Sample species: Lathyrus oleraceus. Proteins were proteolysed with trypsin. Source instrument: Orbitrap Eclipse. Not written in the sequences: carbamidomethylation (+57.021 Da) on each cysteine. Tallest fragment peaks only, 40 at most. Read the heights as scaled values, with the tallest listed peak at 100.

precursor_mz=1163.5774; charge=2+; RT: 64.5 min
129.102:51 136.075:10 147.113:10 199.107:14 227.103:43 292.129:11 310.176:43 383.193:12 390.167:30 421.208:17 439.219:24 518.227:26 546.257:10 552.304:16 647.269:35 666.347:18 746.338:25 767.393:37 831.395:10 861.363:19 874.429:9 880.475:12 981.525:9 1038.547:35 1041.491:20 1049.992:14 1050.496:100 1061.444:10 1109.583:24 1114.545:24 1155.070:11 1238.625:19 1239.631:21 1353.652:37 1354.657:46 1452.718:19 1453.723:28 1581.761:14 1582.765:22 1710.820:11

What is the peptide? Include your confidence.
VKPEYQEVDEAGTITNIEYK, probability 99%

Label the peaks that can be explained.
y1-18	129.102
y12 M+1	1354.657
internal PE	227.103
y2	310.176
y12	1353.652
y6	767.393
internal PEYQE	647.269
y9	1038.547
internal PEY	390.167
y13 M+1	1453.723
internal PEYQ	518.227
internal PEYQEV	746.338
y3	439.219
y10	1109.583
y14 M+1	1582.765
y11 M+1	1239.631
y13	1452.718
y11	1238.625
y5	666.347
y3-18	421.208
y4	552.304
y18^2+	1049.992
internal PE-28	199.107
y14	1581.761
y7	880.475
internal YQ	292.129
prec-17^2+	1155.070
Y immonium	136.075
y1	147.113
b7	874.429
y8	981.525